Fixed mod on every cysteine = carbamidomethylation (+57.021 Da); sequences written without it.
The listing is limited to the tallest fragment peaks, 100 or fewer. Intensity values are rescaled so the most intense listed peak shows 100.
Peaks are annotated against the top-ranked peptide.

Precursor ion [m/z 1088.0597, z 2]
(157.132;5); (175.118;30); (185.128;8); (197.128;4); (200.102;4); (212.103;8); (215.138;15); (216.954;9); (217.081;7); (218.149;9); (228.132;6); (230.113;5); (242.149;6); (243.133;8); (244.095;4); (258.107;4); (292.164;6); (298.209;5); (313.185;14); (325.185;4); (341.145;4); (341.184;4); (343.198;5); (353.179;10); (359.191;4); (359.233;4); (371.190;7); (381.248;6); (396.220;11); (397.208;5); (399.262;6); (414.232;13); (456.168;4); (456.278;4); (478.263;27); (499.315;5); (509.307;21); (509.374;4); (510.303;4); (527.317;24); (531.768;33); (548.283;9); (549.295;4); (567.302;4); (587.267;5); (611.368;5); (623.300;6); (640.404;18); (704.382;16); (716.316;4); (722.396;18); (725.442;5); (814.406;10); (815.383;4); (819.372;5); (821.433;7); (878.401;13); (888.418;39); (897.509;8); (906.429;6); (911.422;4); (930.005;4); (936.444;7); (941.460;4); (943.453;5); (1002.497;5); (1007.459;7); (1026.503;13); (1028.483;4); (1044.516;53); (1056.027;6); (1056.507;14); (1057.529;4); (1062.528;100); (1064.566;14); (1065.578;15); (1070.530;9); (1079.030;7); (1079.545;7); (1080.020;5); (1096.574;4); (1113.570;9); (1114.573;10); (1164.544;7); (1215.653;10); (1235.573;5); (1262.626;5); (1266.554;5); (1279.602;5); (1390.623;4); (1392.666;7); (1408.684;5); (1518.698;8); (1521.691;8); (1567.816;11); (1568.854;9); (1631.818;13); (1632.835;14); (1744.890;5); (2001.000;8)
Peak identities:
- 1062.528: y9
- 1044.516: y9-H2O
- 531.768: y9++
- 175.118: y1
- 527.317: b5
- 509.307: b5-H2O
- 640.404: b6
- 722.396: y5
- 704.382: y5-H2O
- 215.138: int(TL)
- 313.185: b3
- 414.232: b4
- 396.220: b4-H2O
- 353.179: int(IQE-H2O)
- 1114.573: b10 isotope
- 1113.570: b10
- 548.283: int(DYRI)
- 897.509: b8
- 212.103: int(QT-H2O)
- 2001.000: b18
- 185.128: b2
- 371.190: int(IQE)
- 1079.545: prec-NH3++
- 217.081: int(TD)
- 242.149: int(LQ)
- 157.132: a2
- 397.208: b4-NH3
- 230.113: int(QT)
- 343.198: int(LQT)
- 197.128: int(TL-H2O)
- 456.278: int(LQTL)
- 341.145: int(DPGA)
- 1390.623: y12-NH3
- 258.107: int(QE)
- 325.185: int(LQT-H2O)
Proposed peptides: {"ALQTLIQETDPGADYRIDR": "confident"}
Mods: none
Elemental formula: C93H151N27O33
Precursor error: +3.7 ppm
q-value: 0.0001
Taxon: Danio rerio
Neutral mass: 2174.105 Da
Residues whose order the peaks leave open: A1-L2, Q7-E8, T9-D10, P11-D14, Y15-D18

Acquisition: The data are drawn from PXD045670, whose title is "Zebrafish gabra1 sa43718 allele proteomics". The sample derives from Danio rerio. Experimental condition: material: whole brain homogenate. Protease: trypsin. Acquired on Q Exactive.